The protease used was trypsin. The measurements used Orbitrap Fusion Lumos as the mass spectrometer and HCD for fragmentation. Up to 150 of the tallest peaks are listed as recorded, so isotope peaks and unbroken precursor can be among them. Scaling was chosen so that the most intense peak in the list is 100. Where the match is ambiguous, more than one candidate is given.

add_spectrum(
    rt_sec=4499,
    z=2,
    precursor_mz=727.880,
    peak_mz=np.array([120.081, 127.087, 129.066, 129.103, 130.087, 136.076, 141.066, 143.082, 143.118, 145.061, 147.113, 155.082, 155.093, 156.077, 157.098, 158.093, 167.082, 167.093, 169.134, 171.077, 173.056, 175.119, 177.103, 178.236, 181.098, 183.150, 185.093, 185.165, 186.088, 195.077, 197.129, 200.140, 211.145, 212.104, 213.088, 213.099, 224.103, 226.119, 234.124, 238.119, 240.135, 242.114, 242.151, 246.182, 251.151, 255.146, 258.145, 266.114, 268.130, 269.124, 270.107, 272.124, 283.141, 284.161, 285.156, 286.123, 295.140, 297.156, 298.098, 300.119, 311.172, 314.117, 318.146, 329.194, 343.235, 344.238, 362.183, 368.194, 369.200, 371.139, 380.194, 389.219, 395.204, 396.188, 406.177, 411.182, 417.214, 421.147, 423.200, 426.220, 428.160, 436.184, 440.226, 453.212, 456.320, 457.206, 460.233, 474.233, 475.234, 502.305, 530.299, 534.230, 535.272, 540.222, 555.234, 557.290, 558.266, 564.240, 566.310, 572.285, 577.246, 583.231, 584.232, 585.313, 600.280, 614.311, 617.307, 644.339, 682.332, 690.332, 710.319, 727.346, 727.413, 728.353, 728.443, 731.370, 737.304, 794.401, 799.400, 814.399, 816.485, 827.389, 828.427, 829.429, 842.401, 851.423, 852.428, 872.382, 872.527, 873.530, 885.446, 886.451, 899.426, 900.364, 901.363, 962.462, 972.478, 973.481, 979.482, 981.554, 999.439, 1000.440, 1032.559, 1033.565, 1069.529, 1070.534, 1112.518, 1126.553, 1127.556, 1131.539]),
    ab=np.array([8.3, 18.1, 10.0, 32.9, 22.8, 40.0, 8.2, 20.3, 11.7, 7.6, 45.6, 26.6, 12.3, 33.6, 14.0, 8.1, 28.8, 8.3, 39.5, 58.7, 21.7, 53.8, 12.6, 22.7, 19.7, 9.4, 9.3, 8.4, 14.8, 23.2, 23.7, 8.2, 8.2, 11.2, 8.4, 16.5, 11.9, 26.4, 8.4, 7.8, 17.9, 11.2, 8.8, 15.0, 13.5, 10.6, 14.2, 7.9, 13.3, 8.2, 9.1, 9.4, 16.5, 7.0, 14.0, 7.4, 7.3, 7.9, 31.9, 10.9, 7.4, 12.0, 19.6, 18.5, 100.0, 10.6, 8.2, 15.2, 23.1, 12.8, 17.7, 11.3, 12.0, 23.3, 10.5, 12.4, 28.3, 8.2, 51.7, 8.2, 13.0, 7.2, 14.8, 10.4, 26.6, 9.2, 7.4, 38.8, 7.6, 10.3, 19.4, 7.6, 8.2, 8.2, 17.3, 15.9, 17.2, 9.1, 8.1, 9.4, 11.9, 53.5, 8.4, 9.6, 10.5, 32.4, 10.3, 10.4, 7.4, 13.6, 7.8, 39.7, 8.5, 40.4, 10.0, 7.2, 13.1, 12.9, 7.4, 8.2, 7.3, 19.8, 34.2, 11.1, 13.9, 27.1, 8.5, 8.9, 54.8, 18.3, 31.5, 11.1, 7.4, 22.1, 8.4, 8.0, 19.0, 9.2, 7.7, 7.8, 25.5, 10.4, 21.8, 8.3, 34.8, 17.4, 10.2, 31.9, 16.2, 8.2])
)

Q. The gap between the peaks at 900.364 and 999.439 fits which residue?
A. The gap amounts to 99.075; the matching residue is valine (V) at residue mass 99.068.

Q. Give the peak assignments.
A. 147.11 (y1) | 246.18 (y2) | 343.24 (y3) | 456.32 (y4) | 872.53 (y8) | 1032.56 (y9) | 585.31 (y10 2+) | 173.06 (b1) | 423.20 (b3) | 583.23 (b4) | 737.30 (b6) | 900.36 (b7) | 999.44 (b8) | 1112.52 (b9) | 129.10 (y1-H2O) | 130.09 (y1-NH3) | 268.13 (b2-H2O) | 145.06 (a1) | 258.15 (a2) | 395.20 (a3) | 555.23 (a4) | 318.15 (int PGY) | 411.18 (int IHC[Carbamidomethyl]) | 417.21 (int PGYV) | 530.30 (int PGYVL) | 136.08 (Imm-Y) | 344.24 (y3 13C) | 584.23 (b4 13C) | 873.53 (y8 13C) | 901.36 (b7 13C) | 1000.44 (b8 13C) | 1033.57 (y9 13C)

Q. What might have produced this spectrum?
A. {"[Carbamyl]-EIHC[Carbamidomethyl]PGYVLPVK": "high"}

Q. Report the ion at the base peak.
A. m/z 343.235: y3, the last 3 residues (PVK), charge 1+.